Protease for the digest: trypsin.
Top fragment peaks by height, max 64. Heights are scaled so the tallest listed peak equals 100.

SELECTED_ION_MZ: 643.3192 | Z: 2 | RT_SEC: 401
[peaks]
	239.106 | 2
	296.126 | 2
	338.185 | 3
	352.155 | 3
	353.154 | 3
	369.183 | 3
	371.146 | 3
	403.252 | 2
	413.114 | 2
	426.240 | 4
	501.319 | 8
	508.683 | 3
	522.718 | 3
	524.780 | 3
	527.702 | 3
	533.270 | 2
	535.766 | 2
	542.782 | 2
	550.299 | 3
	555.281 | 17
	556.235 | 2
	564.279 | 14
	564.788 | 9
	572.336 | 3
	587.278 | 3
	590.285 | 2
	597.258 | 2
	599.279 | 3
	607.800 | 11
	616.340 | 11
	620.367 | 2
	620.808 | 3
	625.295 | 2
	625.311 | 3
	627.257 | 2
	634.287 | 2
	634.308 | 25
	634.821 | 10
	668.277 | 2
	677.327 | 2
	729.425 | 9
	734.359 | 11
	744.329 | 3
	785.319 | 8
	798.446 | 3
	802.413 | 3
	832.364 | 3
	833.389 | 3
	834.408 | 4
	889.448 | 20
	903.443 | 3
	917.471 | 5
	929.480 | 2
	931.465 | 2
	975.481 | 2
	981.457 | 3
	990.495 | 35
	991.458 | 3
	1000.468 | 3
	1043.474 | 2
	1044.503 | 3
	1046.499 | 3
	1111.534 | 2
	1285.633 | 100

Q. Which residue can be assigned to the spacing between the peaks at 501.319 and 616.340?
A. The peaks are 115.021 apart, matching aspartate (D) with residue mass 115.027.

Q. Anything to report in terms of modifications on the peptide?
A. Yes. To report: carbamidomethylation on C5.

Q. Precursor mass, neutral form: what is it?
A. 1284.624 Da, calculated as (m/z − 1.00728) × 2.

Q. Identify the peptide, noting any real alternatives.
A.
#1 ASHTC(+57.02)LDVIGGR [99%]

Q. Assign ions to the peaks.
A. 501.319 (y5), 616.340 (y6), 729.425 (y7), 889.448 (y8), 990.495 (y9), 564.279 (y10²⁺), 607.800 (y11²⁺), 785.319 (b7), 1111.534 (b11), 555.281 (y10-H2O²⁺), 599.279 (y11-NH3²⁺), 634.308 (parent-H2O²⁺), 1285.633 (parent)